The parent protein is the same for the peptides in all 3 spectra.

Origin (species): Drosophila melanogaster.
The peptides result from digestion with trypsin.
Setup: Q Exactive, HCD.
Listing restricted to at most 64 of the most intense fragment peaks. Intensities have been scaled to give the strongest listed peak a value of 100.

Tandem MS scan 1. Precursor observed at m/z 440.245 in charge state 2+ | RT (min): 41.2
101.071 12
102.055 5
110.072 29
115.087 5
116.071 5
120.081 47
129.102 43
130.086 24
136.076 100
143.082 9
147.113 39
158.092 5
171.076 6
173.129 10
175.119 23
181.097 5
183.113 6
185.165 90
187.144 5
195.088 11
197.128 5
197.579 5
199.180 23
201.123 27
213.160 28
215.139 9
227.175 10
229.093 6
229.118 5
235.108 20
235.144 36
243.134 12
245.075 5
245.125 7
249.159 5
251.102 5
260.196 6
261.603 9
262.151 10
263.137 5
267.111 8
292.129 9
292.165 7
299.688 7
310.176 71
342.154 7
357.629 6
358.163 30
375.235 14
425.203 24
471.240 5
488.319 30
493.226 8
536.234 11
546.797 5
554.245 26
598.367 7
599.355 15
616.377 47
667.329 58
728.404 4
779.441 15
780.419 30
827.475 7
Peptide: VLIEDYK, probability 0.99
Explained peaks: 102.055 -> Imm-E, 129.102 -> y1-H2O+, 130.086 -> y1-NH3+, 136.076 -> Imm-Y, 147.113 -> y1+, 185.165 -> a2+, 199.180 -> internal LI-CO, 213.160 -> b2+, 215.139 -> internal IE-CO, 227.175 -> internal LI, 243.134 -> internal IE, 245.075 -> internal ED, 292.165 -> y2-H2O+, 310.176 -> y2+, 358.163 -> internal IED, 425.203 -> y3+, 536.234 -> y4-H2O+, 554.245 -> y4+, 667.329 -> y5+, 780.419 -> y6+

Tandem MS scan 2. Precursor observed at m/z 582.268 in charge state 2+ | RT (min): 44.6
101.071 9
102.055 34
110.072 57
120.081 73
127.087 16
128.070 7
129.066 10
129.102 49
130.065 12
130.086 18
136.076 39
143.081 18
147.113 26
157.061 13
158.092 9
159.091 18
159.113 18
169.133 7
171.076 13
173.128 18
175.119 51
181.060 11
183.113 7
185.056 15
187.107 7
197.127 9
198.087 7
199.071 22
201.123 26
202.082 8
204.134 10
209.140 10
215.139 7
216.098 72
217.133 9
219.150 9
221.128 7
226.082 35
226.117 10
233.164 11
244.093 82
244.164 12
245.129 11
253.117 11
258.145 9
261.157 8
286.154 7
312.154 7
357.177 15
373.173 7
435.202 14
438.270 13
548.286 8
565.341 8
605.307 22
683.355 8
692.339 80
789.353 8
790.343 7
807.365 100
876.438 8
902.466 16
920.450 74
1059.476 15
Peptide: NEIDSGLMER, probability 0.90
Explained peaks: 102.055 -> Imm-E, 158.092 -> y1-NH3+, 175.119 -> y1+, 216.098 -> a2+, 226.082 -> b2-H2O+, 244.093 -> b2+, 258.145 -> internal SGL, 286.154 -> y2-H2O+, 357.177 -> b3+, 373.173 -> internal IDSG, 435.202 -> y3+, 548.286 -> y4+, 605.307 -> y5+, 692.339 -> y6+, 789.353 -> y7-H2O+, 790.343 -> y7-NH3+, 807.365 -> y7+, 920.450 -> y8+

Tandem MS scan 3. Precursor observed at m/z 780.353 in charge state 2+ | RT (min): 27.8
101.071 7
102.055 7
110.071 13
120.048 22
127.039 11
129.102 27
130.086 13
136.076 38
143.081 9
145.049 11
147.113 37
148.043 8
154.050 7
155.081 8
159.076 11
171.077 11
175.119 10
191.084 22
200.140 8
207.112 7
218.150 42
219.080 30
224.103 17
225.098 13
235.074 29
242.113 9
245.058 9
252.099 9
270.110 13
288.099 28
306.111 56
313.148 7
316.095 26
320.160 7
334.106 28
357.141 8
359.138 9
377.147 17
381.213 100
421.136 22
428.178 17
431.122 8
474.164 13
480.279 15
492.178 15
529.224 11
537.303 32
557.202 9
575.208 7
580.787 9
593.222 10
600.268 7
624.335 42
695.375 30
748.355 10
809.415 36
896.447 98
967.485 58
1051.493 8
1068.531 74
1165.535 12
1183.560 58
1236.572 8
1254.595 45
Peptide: ASM[+15.9949]ADTASNASGVYAK, probability 0.99
Explained peaks: 129.102 -> y1-H2O+, 130.086 -> y1-NH3+, 136.076 -> Imm-Y, 147.113 -> y1+, 159.076 -> b2+, 191.084 -> internal M[+15.9949]A-CO, 200.140 -> y2-H2O+, 218.150 -> y2+, 219.080 -> internal M[+15.9949]A, 235.074 -> internal SM[+15.9949], 242.113 -> b3-CH4SO+, 288.099 -> b3-H2O+, 306.111 -> b3+, 313.148 -> b4-CH4SO+, 320.160 -> internal GVY, 334.106 -> internal M[+15.9949]AD, 359.138 -> b4-H2O+, 377.147 -> b4+, 381.213 -> y3+, 421.136 -> internal SM[+15.9949]AD, 428.178 -> b5-CH4SO+, 474.164 -> b5-H2O+, 480.279 -> y4+, 492.178 -> b5+, 529.224 -> b6-CH4SO+, 537.303 -> y5+, 575.208 -> b6-H2O+, 593.222 -> b6+, 624.335 -> y6+, 695.375 -> y7+, 748.355 -> parent-CH4SO++, 809.415 -> y8+, 896.447 -> y9+, 967.485 -> y10+, 1068.531 -> y11+, 1183.560 -> y12+, 1254.595 -> y13+

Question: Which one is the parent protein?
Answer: BcDNA.LD23634 (BcDNA.LD23634, Q9V3Y5).

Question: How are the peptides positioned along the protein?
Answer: VLIEDYK (134-140), ASMADTASNASGVYAK (640-655), NEIDSGLMER (914-923).

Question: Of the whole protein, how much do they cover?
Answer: 33 of 998 residues covered (3%).